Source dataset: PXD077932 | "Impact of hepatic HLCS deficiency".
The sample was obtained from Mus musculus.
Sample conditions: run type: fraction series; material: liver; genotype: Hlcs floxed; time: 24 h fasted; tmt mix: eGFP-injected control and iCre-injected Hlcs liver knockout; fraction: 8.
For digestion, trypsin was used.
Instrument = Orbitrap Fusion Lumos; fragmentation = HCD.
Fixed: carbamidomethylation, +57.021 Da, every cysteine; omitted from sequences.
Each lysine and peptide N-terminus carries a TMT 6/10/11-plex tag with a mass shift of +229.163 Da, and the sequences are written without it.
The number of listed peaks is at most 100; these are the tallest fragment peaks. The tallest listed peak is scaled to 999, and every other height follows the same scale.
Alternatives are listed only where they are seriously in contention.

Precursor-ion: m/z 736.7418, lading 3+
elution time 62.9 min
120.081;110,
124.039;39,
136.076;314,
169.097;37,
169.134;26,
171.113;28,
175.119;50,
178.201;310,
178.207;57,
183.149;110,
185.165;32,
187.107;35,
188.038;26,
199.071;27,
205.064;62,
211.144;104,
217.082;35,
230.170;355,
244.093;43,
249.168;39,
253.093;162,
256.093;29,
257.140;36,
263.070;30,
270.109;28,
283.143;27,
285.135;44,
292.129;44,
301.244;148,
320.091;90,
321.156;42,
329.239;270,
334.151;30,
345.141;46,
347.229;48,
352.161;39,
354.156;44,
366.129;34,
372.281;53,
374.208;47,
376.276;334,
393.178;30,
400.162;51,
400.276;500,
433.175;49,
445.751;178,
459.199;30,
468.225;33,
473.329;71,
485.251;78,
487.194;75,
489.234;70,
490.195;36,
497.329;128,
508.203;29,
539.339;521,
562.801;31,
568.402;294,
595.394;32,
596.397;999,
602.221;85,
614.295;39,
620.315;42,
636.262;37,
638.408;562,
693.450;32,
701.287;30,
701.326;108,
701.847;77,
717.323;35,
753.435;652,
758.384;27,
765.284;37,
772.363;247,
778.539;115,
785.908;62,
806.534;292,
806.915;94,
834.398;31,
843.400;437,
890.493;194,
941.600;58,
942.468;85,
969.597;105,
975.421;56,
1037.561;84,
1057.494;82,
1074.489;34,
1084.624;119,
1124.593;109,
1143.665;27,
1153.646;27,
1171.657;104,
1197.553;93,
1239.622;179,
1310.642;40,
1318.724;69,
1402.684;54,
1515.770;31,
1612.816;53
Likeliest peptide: VAPVPLYN[+0.9840]SFHDVYK
Certainty: near certain, 99%
Mods: deamidation on N8; Formula: C100[13C]8H160N20[15N]2O27; Theoretical neutral mass: 2207.2032 Da; Precursor error: +0.2 ppm; Intensity explained: 72%; Cleavages seen: 14 of 14; Protein: Kynureninase (Kynu, Q9CXF0); Protein positions: 435-449; Observed mass: 2207.204 Da; Stretches of unproven order: none
Fragment ions: 376.28 is y1, 539.34 is y2, 638.41 is y3, 753.44 is y4, 890.49 is y5, 445.75 is y5^2+, 1037.56 is y6, 1124.59 is y7, 562.80 is y7^2+, 1239.62 is y8, 620.32 is y8^2+, 1402.68 is y9, 701.85 is y9^2+, 1515.77 is y10, 758.38 is y10^2+, 1612.82 is y11, 806.92 is y11^2+, 329.24 is b1, 400.28 is b2, 497.33 is b3, 596.40 is b4, 693.45 is b5, 806.53 is b6, 969.60 is b7, 1084.62 is b8, 1171.66 is b9, 1318.72 is b10, 785.91 is b12^2+, 1153.65 is b9-H2O, 301.24 is a1, 372.28 is a2, 568.40 is a4, 778.54 is a6, 941.60 is a7, 1143.67 is a9, 169.10 is internal-AP, 183.15 is internal-PL-CO, 211.14 is internal-PL, 253.09 is internal-HD, 257.14 is internal-FH-CO, 285.14 is internal-FH, 352.16 is internal-HDV, 366.13 is internal-YN[+0.9840]S, 374.21 is internal-PLY, 400.16 is internal-FHD, 487.19 is internal-N[+0.9840]SFH, 489.23 is internal-PLYN[+0.9840], 120.08 is imm(F), 136.08 is imm(Y), 230.17 is tag ion